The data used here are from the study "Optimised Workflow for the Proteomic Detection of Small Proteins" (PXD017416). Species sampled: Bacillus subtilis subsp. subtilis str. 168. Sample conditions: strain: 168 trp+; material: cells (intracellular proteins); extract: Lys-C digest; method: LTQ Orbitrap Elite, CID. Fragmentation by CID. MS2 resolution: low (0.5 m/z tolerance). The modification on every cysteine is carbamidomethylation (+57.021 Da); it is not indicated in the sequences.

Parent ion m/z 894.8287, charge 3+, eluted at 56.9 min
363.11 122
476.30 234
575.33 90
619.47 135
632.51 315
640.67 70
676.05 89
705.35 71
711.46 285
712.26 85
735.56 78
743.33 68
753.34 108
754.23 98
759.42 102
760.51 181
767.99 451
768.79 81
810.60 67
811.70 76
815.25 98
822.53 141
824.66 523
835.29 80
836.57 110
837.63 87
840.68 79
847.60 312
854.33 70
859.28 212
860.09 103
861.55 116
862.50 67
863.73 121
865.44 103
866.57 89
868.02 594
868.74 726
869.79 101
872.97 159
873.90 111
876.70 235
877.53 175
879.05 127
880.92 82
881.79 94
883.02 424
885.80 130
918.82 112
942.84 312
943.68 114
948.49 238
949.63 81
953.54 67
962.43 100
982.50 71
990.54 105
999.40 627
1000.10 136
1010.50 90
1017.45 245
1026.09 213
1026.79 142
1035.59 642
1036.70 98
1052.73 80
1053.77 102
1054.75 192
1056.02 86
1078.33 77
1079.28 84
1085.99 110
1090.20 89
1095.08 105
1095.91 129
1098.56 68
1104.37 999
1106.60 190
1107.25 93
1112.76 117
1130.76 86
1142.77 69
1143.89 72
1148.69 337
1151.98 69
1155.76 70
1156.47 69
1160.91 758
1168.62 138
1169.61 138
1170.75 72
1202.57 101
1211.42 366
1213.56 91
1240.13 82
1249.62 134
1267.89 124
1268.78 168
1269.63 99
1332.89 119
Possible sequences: {"SNEVPRVLN(deam)GLGIAIISTSQGVLTDK": "tentative", "SN(deam)EVPRVLNGLGIAIISTSQGVLTDK": "speculative"}
The fragments leave the site open.
From protein: Small ribosomal subunit protein uS8 (rpsH, P12879) | Position in protein: 91-116
Marked peaks (best match):
ion	m/z
b22(2+)	1104.37
b23(2+)	1160.91
y10	1035.59
b17(2+)	868.02
b16(2+)	824.66
b15(2+)	767.99
b24(2+)	1211.42
y11	1148.69
y6	632.51
y8	847.60
b14(2+)	711.46
y9	948.49
y4	476.30
b20(2+)	1026.09
b21(2+)	1054.75
y7	760.51
b25(2+)	1268.78
b12(2+)	619.47
y3	363.11
y13	1332.89
b18(2+)	918.82
y10 isotope	1036.70
y5	575.33
b9	1010.50
b13(2+)	676.05
y9 isotope	949.63
a9	982.50